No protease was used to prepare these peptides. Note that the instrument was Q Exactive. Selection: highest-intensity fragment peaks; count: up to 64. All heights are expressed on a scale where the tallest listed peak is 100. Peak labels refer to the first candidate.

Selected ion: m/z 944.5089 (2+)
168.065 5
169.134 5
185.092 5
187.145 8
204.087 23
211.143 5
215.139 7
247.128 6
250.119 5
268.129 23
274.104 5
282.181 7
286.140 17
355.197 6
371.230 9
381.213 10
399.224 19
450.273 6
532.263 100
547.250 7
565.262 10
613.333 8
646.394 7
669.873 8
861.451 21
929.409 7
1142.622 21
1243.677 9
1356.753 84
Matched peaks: PS internal at 185.092; TL-CO internal at 187.145; PL internal at 211.143; TL internal at 215.139; y2 at 247.128; PST-H2O internal at 268.129; b3 at 274.104; APL internal at 282.181; PST internal at 286.140; TLPS internal at 399.224; PAPLA internal at 450.273; y5 at 532.263; b5-H2O at 547.250; b5 at 565.262; b12-H2O²⁺ at 613.333; b13-H2O²⁺ at 669.873; b8 at 861.451; b11 at 1142.622; b12 at 1243.677; b13 at 1356.753
Rank 1: [+42.0106]-SGSKYKPAPLATLPSTLD
Certainty: probable, 90%
PTMs: acetylation on the N-terminus
Monoisotopic mass: 1886.9989 Da
Error: +2.3 ppm
Share of listed intensity explained: 83%
Cleavages seen: 7 of 17
From protein: NADH dehydrogenase [ubiquinone] 1 beta subcomplex subunit 4 (Ndufb4, Q9CQC7)
Position in protein: 2-19
Species: Mus musculus
Neutral mass: 1887.003 Da
Order taken from the database: S1-S3, K4-Y5, K6-A8, P9-A11, P14-T16, L17-D18